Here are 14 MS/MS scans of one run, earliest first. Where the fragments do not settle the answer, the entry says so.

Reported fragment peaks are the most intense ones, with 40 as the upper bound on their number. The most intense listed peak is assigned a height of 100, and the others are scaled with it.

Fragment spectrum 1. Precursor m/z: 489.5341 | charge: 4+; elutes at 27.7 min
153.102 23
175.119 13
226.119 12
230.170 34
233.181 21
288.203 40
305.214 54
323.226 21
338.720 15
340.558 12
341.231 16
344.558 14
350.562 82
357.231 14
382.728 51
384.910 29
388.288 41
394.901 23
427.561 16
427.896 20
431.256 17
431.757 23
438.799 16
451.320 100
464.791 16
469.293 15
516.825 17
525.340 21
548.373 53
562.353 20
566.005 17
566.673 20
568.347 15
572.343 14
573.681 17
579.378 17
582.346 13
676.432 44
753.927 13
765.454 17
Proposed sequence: (+304.21)-RK(+304.21)SS(+79.97)MPQK(+304.21) with an M+1 precursor
How sure: 0.40
Could also be: (+304.21)-RK(+304.21)S(+79.97)SMPQK(+304.21) with an M+1 precursor (0.25)
The site of the modification is ambiguous.
Fragment assignments under the best match: 451.320 y1, 305.214 whole tag, 676.432 y3, 525.340 b4-H3PO4++, 562.353 y2-NH3, 579.378 y2, 464.791 precursor-H3PO4++++, 438.799 b2-NH3++, 338.720 y3++

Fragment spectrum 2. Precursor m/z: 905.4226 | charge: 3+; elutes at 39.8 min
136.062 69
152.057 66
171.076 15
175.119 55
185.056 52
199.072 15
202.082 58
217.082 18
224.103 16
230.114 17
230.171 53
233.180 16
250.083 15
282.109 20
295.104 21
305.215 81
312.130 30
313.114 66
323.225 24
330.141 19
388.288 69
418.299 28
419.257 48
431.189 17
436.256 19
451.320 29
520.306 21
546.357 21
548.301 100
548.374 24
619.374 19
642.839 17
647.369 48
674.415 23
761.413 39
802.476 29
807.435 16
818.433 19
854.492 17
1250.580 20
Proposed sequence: (+304.21)-NEVNGTSEDIK(+304.21)SEGDTQS(+79.97)N with an M+2 precursor
How sure: 0.95
Could also be: nothing close
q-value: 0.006 | Order not fixed by the main ion series: T6-D9, I10-N19
Fragment assignments: 548.301 b2, 305.215 whole tag, 202.082 y2-H3PO4, 419.257 b1, 647.369 b3, 761.413 b4, 520.306 a2, 1250.580 b9, 619.374 a3, 330.141 y3-H3PO4, 818.433 b5, 431.189 y4-H3PO4

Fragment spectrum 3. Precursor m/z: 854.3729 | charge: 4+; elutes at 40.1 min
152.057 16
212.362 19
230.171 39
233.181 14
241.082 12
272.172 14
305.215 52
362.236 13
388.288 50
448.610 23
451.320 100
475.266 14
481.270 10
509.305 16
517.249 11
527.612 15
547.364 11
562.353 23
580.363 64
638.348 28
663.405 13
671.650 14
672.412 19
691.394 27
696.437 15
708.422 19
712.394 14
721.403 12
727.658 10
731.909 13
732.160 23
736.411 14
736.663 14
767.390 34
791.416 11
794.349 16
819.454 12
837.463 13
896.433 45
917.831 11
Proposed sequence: (+304.21)-GFEEEHK(+304.21)DS(+79.97)DDDS(+79.97)SDDEQEK(+304.21) with an M+1 precursor
How sure: 0.30
Could also be: (+304.21)-GFEEEHK(+304.21)DSDDDS(+79.97)S(+79.97)DDEQEK(+304.21) with an M+1 precursor (0.30); (+304.21)-GFEEEHK(+304.21)DS(+79.97)DDDSS(+79.97)DDEQEK(+304.21) with an M+1 precursor (0.30)
The site of the modification is ambiguous.
Fragment assignments under the best match: 451.320 y1, 580.363 y2, 305.215 whole tag, 896.433 b5, 767.390 b4, 638.348 b3, 691.394 y3-NH3, 562.353 y2-H2O, 708.422 y3, 509.305 b2, 527.612 b8+++, 362.236 b1, 837.463 y4, 819.454 y4-H2O, 517.249 b6++

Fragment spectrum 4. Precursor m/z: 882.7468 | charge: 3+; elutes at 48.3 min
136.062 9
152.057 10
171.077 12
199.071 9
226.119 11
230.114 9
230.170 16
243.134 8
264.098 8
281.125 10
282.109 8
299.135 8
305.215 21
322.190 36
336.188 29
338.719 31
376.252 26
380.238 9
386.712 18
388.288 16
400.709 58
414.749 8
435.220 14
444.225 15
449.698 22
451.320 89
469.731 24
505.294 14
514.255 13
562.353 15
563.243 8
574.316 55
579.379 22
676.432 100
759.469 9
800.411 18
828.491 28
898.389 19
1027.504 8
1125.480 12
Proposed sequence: (+304.21)-AES(+79.97)PETSAVESTQST(+79.97)PQK(+304.21) with an M+1 precursor
How sure: 0.80
Could also be: nothing close
Fragment assignments: 676.432 y3, 451.320 y1, 574.316 b3-H3PO4, 338.719 y3++, 376.252 b1, 579.379 y2, 305.215 whole tag, 898.389 b5, 800.411 b5-H3PO4, 562.353 y2-NH3, 505.294 b2, 226.119 internal PQ, 759.469 y4-H3PO4, 380.238 y4-H3PO4++, 230.114 internal TQ

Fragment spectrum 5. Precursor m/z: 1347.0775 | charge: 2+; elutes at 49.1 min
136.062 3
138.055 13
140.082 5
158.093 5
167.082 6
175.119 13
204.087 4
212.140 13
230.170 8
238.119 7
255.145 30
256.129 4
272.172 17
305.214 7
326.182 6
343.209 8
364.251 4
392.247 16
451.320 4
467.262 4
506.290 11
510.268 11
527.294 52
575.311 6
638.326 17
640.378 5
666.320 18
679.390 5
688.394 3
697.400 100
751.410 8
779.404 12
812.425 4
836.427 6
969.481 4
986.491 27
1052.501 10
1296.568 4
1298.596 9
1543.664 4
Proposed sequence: [+304.2071]-SNC[+58.0055]LGTDEDS[+79.9663]QDSSDGIPSAPR
How sure: 0.80
Could also be: [+304.2071]-SNC[+58.0055]LGT[+79.9663]DEDSQDSSDGIPSAPR (0.05)
The site of the modification is ambiguous.
Fragment assignments under the best match: 697.400 y7, 527.294 y5, 255.145 y2-NH3, 986.491 y10, 272.172 y2, 392.247 b1, 175.119 y1, 510.268 y5-NH3, 506.290 b2, 1298.596 y13-H3PO4, 343.209 y3, 238.119 internal PSA-H2O, 305.214 whole tag, 326.182 y3-NH3, 640.378 y6, 679.390 y7-H2O, 158.093 y1-NH3, 364.251 a1, 256.129 internal PSA, 812.425 y8

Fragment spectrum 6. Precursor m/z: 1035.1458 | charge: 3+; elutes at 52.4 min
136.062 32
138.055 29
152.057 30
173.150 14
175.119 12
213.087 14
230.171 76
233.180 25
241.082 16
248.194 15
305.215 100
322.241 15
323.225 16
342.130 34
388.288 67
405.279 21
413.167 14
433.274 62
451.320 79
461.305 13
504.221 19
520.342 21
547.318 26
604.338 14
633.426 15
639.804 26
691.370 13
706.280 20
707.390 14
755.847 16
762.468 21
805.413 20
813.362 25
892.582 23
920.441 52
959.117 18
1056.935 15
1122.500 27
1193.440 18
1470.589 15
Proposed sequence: (+304.21)-QNGSNDSDRY(+79.97)S(+79.97)DNDEGK(+304.21)K(+304.21) with an M+2 precursor
How sure: 0.95
Could also be: nothing close
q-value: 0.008 | Order not fixed by the main ion series: S7-D8, Y10-S11, D12-K17
Fragment assignments: 305.215 whole tag, 451.320 y1, 433.274 b1, 920.441 b6, 1122.500 b8, 639.804 b9++, 547.318 b2, 405.279 a1, 805.413 b5, 707.390 y7++, 604.338 b3, 691.370 b4

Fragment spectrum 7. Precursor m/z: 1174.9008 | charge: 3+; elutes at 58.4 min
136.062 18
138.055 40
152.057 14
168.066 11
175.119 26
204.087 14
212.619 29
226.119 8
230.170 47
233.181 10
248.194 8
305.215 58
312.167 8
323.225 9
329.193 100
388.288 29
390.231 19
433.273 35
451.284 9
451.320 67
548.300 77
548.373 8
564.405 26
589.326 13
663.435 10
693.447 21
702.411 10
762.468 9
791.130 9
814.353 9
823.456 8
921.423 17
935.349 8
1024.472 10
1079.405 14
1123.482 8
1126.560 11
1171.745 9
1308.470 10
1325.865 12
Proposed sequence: (+304.21)-QN(+0.98)GS(+79.97)NDSDRYSDNDEDSK(+304.21)IELK(+304.21)
How sure: 0.80
Could also be: nothing close
Fragment assignments: 548.300 b2, 451.320 y1, 305.215 whole tag, 433.273 b1, 564.405 y2, 693.447 y3, 1325.865 y6, 663.435 y6++, 762.468 internal SK(+304.21)IE

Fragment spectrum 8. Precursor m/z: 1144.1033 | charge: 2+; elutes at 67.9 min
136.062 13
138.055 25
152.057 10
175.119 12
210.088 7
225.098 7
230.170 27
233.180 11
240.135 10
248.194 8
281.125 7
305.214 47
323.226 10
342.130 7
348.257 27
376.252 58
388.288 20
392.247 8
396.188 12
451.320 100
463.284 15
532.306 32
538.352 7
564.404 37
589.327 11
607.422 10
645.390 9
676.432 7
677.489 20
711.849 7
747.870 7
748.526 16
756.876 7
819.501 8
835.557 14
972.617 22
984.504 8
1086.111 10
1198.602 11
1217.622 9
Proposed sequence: (+304.21)-ASS(+79.97)LNENVDHSALLK(+304.21) with an M+1 precursor
How sure: 0.85
Could also be: nothing close
Order not fixed by the main ion series: S3-D9
Fragment assignments: 451.320 y1, 376.252 b1, 305.214 whole tag, 564.404 y2, 532.306 b3-H3PO4, 348.257 a1, 972.617 y6, 677.489 y3, 748.526 y4, 463.284 b2, 835.557 y5, 645.390 b4-H3PO4, 225.098 internal HS

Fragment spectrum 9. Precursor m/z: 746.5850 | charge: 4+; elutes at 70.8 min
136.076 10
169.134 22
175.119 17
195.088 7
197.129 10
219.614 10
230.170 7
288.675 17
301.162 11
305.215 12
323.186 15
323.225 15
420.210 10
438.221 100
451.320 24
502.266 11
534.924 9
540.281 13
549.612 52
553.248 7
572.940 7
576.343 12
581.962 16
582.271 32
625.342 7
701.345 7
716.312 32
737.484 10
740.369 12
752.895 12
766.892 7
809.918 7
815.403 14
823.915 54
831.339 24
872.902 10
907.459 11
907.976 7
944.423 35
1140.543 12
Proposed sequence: (+304.21)-RDS(+79.97)FDDRGPSLNPVLDYDHGS(+79.97)R with an M+1 precursor
How sure: 0.70
Could also be: nothing close
Fragment assignments: 438.221 y4-H3PO4, 823.915 b12-H3PO4++, 944.423 y8-H3PO4, 716.312 y6-H3PO4, 582.271 b12+++, 831.339 y7-H3PO4, 169.134 internal PV-CO, 175.119 y1, 288.675 b2++, 323.186 b3-H3PO4++, 576.343 b2, 305.215 whole tag, 1140.543 y10-H3PO4, 301.162 y3-H3PO4, 907.459 b5-H3PO4, 197.129 internal PV, 219.614 y4-H3PO4++, 136.076 Y immonium, 872.902 b12++, 553.248 y5-H3PO4, 766.892 b11-H3PO4++, 195.088 internal HG

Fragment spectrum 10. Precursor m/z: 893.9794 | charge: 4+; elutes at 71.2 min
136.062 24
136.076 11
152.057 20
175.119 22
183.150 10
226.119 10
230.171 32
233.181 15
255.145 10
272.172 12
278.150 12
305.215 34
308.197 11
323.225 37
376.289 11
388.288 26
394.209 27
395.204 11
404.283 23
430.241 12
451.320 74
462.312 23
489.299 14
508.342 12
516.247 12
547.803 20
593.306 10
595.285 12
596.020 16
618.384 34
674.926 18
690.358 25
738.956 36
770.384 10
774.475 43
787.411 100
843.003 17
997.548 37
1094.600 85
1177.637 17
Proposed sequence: (+304.21)-VSK(+304.21)PSQLQAHTPASQQT(+79.97)PPLPPYASPR with an M+1 precursor
How sure: 0.75
Could also be: (+304.21)-VSK(+304.21)PSQLQAHT(+79.97)PASQQTPPLPPYASPR with an M+1 precursor (0.15); (+304.21)-VSK(+304.21)PSQLQAHTPAS(+79.97)QQTPPLPPYASPR with an M+1 precursor (0.05)
The site of the modification is ambiguous.
Fragment assignments under the best match: 787.411 y7, 1094.600 y10, 774.475 b9++, 997.548 y9, 738.956 b8++, 618.384 b6++, 305.215 whole tag, 394.209 y7++, 690.358 y6, 462.312 b3++, 404.283 b1, 175.119 y1, 547.803 y10++, 674.926 b7++, 843.003 b10++, 1177.637 y11-H3PO4, 596.020 b11+++, 272.172 y2, 430.241 y4, 516.247 internal PPYAS, 308.197 internal PPL, 376.289 a1, 136.076 Y immonium, 255.145 y2-NH3, 593.306 y5, 770.384 y7-NH3

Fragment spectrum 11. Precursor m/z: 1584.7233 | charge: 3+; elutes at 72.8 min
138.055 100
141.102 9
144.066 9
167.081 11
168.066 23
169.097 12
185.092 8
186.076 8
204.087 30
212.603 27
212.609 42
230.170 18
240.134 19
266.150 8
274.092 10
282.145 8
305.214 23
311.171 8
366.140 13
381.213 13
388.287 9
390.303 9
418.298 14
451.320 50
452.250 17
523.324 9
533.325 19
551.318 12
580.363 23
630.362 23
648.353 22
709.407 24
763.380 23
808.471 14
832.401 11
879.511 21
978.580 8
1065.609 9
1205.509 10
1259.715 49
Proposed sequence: [+304.2071]-LDDDS[+79.9663]EEDEESREC[+58.0055]QESTSSVANPSPAAAPPSVAVEEK[+304.2071] with an M+1 precursor
How sure: 0.70
Could also be: [+304.2071]-LDDDSEEDEESREC[+58.0055]QESTSSVANPS[+79.9663]PAAAPPSVAVEEK[+304.2071] with an M+1 precursor (0.10)
The site of the modification is ambiguous.
Fragment assignments under the best match: 451.320 y1, 1259.715 y9, 709.407 y3, 763.380 b4, 580.363 y2, 630.362 y9++, 305.214 whole tag, 648.353 b3, 879.511 y5, 240.134 internal PAA, 533.325 b2, 452.250 internal PPSVA, 418.298 b1, 808.471 y4, 381.213 internal PPSV, 551.318 internal PPSVAV, 169.097 internal PA, 167.081 internal PS-H2O, 832.401 b5-H3PO4, 1205.509 b8-H3PO4, 1065.609 y7, 390.303 a1, 141.102 internal PA-CO, 311.171 internal PAAA, 978.580 y6, 185.092 internal PS, 282.145 internal PSP, 266.150 internal APP

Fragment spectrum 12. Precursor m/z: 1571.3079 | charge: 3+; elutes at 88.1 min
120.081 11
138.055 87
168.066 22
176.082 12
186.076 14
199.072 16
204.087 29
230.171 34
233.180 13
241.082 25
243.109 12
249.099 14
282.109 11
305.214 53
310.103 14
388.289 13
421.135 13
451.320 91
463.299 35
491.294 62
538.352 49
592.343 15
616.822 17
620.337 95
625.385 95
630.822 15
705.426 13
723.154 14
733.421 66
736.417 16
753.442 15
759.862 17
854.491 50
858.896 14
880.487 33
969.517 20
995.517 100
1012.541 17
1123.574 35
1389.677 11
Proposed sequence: (+304.21)-WELFDQHEES(+79.97)EEEENQNQEEES(+79.97)EDEEDTQSSK(+304.21) with an M+1 precursor
How sure: 0.90
Could also be: nothing close
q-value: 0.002 | Order not fixed by the main ion series: S10-E26
Fragment assignments: 995.517 b5, 625.385 y3, 620.337 b2, 451.320 y1, 733.421 b3, 491.294 b1, 305.214 whole tag, 854.491 y5, 538.352 y2, 1123.574 b6, 463.299 a1, 880.487 b4, 969.517 y6, 759.862 b9++, 736.417 y4-NH3, 630.822 b7++, 753.442 y4, 592.343 a2, 858.896 b11-H3PO4++, 705.426 a3, 243.109 internal NQ, 120.081 F immonium, 1389.677 b8

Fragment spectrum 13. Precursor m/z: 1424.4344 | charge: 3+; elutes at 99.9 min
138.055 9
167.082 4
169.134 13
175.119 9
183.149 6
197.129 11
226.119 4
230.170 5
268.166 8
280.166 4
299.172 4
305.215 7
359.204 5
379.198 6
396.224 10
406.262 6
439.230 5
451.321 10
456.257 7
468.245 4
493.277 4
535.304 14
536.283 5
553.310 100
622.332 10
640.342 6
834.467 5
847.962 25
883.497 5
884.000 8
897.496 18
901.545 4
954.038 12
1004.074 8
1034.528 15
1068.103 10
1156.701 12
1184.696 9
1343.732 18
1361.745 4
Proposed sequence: (+304.21)-TEPLRPSVPQNGNVLVQPVAAENIPVIPLSDS(+79.97)PPPSR with an M+2 precursor
How sure: 0.60
Could also be: (+304.21)-TEPLRPSVPQNGNVLVQPVAAENIPVIPLS(+79.97)DSPPPSR with an M+2 precursor (0.25)
The site of the modification is ambiguous.
Fragment assignments under the best match: 553.310 y5, 847.962 b13++, 1343.732 y13-H3PO4, 897.496 b14++, 1034.528 y10-H3PO4, 535.304 b2, 169.134 internal VP-CO, 954.038 b15++, 1156.701 a8, 197.129 internal VP, 622.332 y6-H3PO4, 396.224 internal QPVA, 175.119 y1, 1184.696 b8, 268.166 internal PVA, 456.257 y4, 305.215 whole tag, 406.262 b1, 379.198 internal PPPS, 536.283 y5-NH3, 439.230 y4-NH3, 359.204 y3, 901.545 b5, 226.119 internal PQ, 468.245 internal PVAAE

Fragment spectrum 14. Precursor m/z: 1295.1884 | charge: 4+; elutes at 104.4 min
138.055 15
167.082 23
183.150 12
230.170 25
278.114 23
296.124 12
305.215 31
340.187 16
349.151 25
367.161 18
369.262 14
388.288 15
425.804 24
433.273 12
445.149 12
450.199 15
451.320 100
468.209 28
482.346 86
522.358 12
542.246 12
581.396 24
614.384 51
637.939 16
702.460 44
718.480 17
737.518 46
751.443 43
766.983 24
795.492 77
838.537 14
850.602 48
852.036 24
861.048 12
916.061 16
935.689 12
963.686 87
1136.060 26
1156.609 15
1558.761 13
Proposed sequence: [+304.2071]-K[+304.2071]IIPTLEEGLQLPS[+79.9663]PTATSQLPLESDAVEC[+58.0055]LNYQHYK[+304.2071] with an M+1 precursor
How sure: 0.55
Could also be: [+304.2071]-K[+304.2071]IIPTLEEGLQLPSPTATS[+79.9663]QLPLESDAVEC[+58.0055]LNYQHYK[+304.2071] with an M+1 precursor (0.10); [+304.2071]-K[+304.2071]IIPTLEEGLQLPSPTAT[+79.9663]SQLPLESDAVEC[+58.0055]LNYQHYK[+304.2071] with an M+1 precursor (0.05); [+304.2071]-K[+304.2071]IIPTLEEGLQLPSPT[+79.9663]ATSQLPLESDAVEC[+58.0055]LNYQHYK[+304.2071] with an M+1 precursor (0.05)
The site of the modification is ambiguous.
Fragment assignments under the best match: 451.320 y1, 963.686 b3, 482.346 b3++, 795.492 b9++, 614.384 y2, 850.602 b2, 737.518 b1, 702.460 b7++, 751.443 y3, 305.215 whole tag, 1136.060 y16++, 425.804 b2++, 852.036 b10++, 581.396 b5++, 766.983 b8++, 278.114 internal NY, 340.187 internal PLE, 916.061 b11++, 637.939 b6++, 1156.609 y6, 369.262 b1++, 542.246 internal PLESD, 935.689 a3, 522.358 b4-NH3++

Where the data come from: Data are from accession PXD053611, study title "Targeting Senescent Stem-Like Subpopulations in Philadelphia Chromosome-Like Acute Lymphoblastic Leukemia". Organism: Mus musculus. Sample conditions: run type: fraction series; material: leukemia cells from xenograft; health: CRLF2-rearranged Ph-like B-cell acute lymphoblastic leukemia; treatment: ruxolitinib in vivo; extract: TiO2 phosphopeptide enrichment; mixed channels: ruxolitinib 0, 3, 7, 28, 56 days in two xenograft models; fraction: 9. The digesting enzyme was trypsin. The peptide ions were fragmented by HCD; the mass spectrometer was Q Exactive HF.